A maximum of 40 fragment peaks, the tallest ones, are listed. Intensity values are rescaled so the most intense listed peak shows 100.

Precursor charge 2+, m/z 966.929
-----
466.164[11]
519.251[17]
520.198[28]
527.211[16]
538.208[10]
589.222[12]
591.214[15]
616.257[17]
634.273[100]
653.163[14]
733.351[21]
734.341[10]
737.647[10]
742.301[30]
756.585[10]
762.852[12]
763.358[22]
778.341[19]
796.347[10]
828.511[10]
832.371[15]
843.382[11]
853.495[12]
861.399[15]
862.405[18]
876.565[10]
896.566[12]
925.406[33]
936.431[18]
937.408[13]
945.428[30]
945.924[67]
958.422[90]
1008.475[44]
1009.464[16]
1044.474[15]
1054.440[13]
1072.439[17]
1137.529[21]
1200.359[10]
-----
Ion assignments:
519.251 y4
634.273 y5
733.351 y6
861.399 y7
1008.475 y8
1137.529 y9
538.208 b5
796.347 b7
925.406 b8
1072.439 b9
616.257 y5-H2O
843.382 y7-H2O
762.852 y12-H2O^2+
763.358 y12-NH3^2+
520.198 b5-H2O
778.341 b7-H2O
1054.440 b9-H2O
958.422 parent-NH3^2+
Best hit: SSESFSK(carb)EFQVDETNR
Match confidence: 0.40
Other possibilities: something unlisted (prob. 0.60)

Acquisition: The proteins were cleaved with trypsin. The data come from maXis.